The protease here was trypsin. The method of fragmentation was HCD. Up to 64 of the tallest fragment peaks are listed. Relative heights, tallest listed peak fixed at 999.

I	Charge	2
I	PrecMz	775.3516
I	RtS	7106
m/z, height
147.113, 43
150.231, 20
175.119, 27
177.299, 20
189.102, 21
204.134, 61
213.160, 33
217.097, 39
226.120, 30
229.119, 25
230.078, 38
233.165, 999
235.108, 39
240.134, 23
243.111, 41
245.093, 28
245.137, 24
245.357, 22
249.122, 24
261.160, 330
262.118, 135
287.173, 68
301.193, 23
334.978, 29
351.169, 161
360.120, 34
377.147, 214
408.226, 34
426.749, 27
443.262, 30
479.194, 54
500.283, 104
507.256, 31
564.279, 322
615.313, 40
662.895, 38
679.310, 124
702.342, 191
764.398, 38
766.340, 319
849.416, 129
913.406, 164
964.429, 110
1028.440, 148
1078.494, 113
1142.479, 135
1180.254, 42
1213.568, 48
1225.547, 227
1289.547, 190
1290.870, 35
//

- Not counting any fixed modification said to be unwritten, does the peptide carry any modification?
  Yes. To be listed: oxidation on M12.

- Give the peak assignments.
  y1 147.113
y2 204.134
y3 351.169
y5 507.256
y6 564.279
y7 679.310
y8 766.340
y9 913.406
y10 1028.440
y11 1142.479
y12 1289.547
b2 261.160
b3 408.226
y3-CH4SO 287.173
y5-CH4SO 443.262
y6-CH4SO 500.283
y7-CH4SO 615.313
y8-CH4SO 702.342
y12-CH4SO 1225.547
a2 233.165
int FS-H2O 217.097
int ND 230.078
int FS 235.108
int FN 262.118
int FND 377.147

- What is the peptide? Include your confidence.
  1. FIFNDFSDGGVM[Oxidation]GK (very strong, 99%)